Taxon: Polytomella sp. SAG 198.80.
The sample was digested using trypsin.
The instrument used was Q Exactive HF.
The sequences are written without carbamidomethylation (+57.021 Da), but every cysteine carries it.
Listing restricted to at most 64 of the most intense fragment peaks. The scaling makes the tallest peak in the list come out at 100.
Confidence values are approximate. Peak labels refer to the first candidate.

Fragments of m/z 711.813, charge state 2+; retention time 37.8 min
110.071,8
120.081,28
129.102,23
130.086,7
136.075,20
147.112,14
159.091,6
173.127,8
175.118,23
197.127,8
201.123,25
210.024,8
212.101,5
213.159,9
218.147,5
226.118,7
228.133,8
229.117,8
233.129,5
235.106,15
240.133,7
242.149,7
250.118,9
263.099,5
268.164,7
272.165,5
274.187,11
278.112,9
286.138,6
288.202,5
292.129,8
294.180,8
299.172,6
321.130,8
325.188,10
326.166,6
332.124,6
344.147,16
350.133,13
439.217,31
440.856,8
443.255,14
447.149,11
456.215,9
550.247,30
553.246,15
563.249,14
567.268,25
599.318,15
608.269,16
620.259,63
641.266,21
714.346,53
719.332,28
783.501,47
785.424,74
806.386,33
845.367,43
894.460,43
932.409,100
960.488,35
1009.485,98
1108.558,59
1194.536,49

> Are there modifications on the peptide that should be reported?
No, there is none to report.

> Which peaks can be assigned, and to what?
{"y1+": 147.112, "y3+": 439.217, "y4+": 567.268, "y5+": 714.346, "y7+": 932.409, "y9+": 1194.536, "b2+": 229.117, "b3+": 344.147, "y1-H2O+": 129.102, "y1-NH3+": 130.086, "y4-NH3+": 550.247, "a2+": 201.123, "int. DFS-H2O": 332.124, "int. DFS": 350.133, "imm(F)": 120.081, "imm(Y)": 136.075}

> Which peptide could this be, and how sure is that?
IDDFSMFQYEK
How sure: 99%

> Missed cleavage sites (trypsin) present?
No.

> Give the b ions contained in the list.
b2 and b3.

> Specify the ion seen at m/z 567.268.
The identity of the m/z 567.268 peak is y4+: the last 4 residues (QYEK), charge 1+.

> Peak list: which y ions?
y1, y3, y4, y5, y7 and y9.